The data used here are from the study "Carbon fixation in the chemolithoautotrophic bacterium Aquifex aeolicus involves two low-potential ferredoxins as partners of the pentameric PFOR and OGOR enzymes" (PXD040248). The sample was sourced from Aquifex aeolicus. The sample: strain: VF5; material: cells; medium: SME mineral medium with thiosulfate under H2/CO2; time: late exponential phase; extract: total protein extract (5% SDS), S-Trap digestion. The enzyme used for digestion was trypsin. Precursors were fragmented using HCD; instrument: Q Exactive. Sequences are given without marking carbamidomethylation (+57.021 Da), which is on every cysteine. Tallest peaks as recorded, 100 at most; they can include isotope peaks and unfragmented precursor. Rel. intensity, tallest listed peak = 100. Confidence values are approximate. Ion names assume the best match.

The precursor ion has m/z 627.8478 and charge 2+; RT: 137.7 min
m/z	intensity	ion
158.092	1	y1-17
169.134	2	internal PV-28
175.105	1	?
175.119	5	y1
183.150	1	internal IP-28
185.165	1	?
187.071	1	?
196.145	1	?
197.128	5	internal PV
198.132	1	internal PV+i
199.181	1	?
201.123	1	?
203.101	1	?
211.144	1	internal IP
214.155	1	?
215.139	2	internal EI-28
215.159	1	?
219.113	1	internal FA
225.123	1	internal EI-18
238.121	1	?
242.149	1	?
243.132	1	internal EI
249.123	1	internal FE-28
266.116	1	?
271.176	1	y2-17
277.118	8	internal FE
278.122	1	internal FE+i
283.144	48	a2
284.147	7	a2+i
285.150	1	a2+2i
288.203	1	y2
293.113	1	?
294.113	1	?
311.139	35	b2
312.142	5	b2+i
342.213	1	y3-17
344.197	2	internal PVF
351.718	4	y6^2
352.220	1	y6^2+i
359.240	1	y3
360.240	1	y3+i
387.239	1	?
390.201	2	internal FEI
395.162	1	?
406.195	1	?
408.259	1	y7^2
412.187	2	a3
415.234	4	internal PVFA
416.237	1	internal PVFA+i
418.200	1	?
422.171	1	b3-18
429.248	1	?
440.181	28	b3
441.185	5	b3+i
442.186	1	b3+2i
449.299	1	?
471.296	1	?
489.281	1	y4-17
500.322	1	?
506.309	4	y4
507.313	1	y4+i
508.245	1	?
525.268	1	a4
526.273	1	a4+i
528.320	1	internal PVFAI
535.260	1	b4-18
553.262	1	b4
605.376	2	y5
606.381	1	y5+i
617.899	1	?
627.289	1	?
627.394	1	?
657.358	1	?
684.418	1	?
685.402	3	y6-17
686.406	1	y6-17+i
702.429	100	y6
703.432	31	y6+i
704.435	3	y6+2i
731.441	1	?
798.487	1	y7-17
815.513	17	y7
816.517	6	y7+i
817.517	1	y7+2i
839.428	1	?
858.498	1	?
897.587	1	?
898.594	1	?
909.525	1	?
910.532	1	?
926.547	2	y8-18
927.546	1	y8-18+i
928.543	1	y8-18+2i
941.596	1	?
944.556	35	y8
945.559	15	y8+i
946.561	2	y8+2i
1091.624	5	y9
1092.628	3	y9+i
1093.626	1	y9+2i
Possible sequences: {"YFEIPVFAIR": 0.99}
Mods: none | Chemical formula: C63H91N13O14 | Matched intensity: 96% | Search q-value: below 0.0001 | Species: Aquifex aeolicus | Precursor neutral mass: 1253.681 Da | Order taken from the database: none